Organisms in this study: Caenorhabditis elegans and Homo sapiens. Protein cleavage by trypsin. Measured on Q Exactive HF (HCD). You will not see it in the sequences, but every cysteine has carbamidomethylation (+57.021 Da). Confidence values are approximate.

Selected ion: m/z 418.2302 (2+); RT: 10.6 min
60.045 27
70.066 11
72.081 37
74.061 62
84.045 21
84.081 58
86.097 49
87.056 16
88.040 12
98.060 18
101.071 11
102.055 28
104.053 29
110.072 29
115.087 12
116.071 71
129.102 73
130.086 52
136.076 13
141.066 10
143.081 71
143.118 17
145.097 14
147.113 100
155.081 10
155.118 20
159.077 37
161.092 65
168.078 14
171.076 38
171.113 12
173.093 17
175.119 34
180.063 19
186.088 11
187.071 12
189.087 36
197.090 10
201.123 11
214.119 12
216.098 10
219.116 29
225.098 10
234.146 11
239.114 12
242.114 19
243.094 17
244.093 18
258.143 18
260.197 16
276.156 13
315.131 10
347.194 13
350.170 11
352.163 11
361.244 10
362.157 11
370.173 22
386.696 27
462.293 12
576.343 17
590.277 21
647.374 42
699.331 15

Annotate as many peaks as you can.
m/z 147.113: y1+
m/z 129.102: y1-H2O+
m/z 161.092: a2+
m/z 74.061: immonium T
m/z 84.081: immonium K-NH3
m/z 130.086: y1-NH3+
m/z 86.097: immonium L/I
m/z 647.374: y6+
m/z 171.076: b2-H2O+
m/z 189.087: b2+
m/z 60.045: a1+
m/z 242.114: b3-H2O+
m/z 260.197: y2+
m/z 87.056: immonium N
m/z 462.293: y4+
m/z 361.244: y3+

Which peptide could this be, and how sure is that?
* STANTTIK [very strong]

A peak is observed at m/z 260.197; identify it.
That's y2+ at m/z 260.197, in other words the last 2 residues (IK), charge 1+.

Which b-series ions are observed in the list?
b2.

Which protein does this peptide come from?
Sodium/potassium-transporting ATPase subunit beta (nkb-2, Q9XUG9, Caenorhabditis elegans), residues 56 to 63.